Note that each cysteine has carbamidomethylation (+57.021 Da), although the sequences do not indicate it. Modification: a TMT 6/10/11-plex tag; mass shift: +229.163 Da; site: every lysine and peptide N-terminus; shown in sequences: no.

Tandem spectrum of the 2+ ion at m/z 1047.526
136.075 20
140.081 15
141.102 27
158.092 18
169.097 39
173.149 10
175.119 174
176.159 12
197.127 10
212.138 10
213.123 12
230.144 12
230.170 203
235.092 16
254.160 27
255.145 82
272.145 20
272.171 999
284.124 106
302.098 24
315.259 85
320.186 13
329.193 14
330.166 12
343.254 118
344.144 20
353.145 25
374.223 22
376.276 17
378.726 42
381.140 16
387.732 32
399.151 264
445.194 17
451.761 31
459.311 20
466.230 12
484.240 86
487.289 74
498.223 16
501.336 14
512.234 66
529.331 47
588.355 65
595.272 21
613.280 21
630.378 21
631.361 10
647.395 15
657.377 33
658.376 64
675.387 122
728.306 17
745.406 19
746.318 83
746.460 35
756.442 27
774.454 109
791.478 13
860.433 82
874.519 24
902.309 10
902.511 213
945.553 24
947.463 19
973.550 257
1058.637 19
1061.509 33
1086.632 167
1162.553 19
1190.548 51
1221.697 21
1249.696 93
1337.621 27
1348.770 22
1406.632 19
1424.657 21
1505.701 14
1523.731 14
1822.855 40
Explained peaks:
175.119	y1
272.171	y2
343.254	b1
529.331	b2
658.376	b3
745.406	b4
860.433	b5
947.463	b6
1061.509	b7
1190.548	b8
1337.621	b9
1424.657	b10
1523.731	b11
1822.855	b14
158.092	y1-NH3
254.160	y2-H2O
255.145	y2-NH3
1406.632	b10-H2O
1505.701	b11-H2O
315.259	a1
501.336	a2
630.378	a3
1162.553	a8
284.124	int(ADP)
230.170	cleaved tag
Best match: IWESDSNEFSVIADPR
Confidence: good
Calculated monoisotopic mass: 2093.0268 Da; Cleavages seen: 13 of 15; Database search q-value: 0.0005; Measured neutral mass: 2093.037 Da; Order not shown by the fragments: I12-D14

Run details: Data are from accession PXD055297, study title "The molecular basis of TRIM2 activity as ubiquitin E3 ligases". Species in the dataset: Homo sapiens and Mus musculus. Sample details: method: TMT isobaric labelling, high pH reversed-phase fractionation, nanoLC-MS/MS DDA; fraction: fraction 10. The protease used was trypsin. Ions fragmented via HCD.